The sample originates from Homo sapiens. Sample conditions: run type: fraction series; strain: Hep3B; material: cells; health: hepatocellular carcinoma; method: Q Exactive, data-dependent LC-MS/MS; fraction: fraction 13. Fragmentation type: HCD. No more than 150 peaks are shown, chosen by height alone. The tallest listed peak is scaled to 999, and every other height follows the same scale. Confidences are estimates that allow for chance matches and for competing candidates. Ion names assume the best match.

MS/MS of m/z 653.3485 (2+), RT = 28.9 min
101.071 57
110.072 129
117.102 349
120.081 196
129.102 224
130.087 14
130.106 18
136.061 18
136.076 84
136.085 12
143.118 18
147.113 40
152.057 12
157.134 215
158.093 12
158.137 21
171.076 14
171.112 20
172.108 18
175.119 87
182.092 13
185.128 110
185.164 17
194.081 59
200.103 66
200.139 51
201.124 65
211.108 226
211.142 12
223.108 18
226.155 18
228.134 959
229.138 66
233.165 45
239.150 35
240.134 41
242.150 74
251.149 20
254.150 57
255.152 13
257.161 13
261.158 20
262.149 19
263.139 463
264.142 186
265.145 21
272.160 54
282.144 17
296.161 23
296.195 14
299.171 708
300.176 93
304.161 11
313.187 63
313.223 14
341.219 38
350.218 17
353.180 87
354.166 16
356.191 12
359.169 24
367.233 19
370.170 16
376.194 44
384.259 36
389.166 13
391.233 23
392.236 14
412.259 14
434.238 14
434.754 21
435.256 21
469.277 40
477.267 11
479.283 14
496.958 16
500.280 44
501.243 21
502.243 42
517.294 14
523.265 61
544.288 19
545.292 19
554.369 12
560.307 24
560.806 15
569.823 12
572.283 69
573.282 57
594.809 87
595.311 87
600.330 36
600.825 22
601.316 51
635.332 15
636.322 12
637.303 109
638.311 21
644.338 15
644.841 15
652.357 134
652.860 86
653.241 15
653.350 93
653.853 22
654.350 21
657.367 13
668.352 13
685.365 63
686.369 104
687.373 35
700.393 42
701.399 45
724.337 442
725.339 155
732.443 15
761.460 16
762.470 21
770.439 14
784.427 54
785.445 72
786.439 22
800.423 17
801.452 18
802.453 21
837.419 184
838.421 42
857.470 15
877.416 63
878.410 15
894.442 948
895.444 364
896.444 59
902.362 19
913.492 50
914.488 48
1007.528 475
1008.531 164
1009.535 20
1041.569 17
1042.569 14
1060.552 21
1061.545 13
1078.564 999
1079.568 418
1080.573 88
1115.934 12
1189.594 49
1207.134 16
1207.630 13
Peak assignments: immonium Q at 101.071, immonium F at 120.081, internal-LG-28 at 143.118, internal-AL-28 at 157.134, y1-17 at 158.093, internal-AL-28+i at 158.137, internal-LG at 171.112, internal-QA-28 at 172.108, y1 at 175.119, internal-AL at 185.128, internal-QA at 200.103, a2 at 200.139, internal-LS at 201.124, b2-17 at 211.108, b2 at 228.134, b2+i at 229.138, internal-ALG at 242.150, y2 at 262.149, b3-17 at 282.144, b3 at 299.171, b3+i at 300.176, internal-QAL at 313.187, y3-17 at 359.169, y3 at 376.194, a4 at 384.259, b4 at 412.259, b5 at 469.277, y4 at 523.265, y11-18^2 at 594.809, y11-18^2+i at 595.311, y5 at 637.303, y5+i at 638.311, precursor-18^2 at 644.338, precursor-17^2 at 644.841, precursor^2 at 653.350, precursor^2+i at 653.853, precursor^2+2i at 654.350, y6 at 724.337, y6+i at 725.339, y7 at 837.419, y7+i at 838.421, y8-17 at 877.416, y8 at 894.442, y8+i at 895.444, y8+2i at 896.444, y9 at 1007.528, y9+i at 1008.531, y9+2i at 1009.535, y10-18 at 1060.552, y10 at 1078.564, y10+i at 1079.568, y10+2i at 1080.573, y11-17 at 1189.594
Top hit: VQALGLSNFNSR
Confidence: almost certain
Error: -1.0 ppm; Bond coverage: 10 of 11; From protein: Aldo-keto reductase family 1 member A1 (AKR1A1, P14550); Protein positions: 156-167; Taxon: Homo sapiens; Observed mass: 1304.682 Da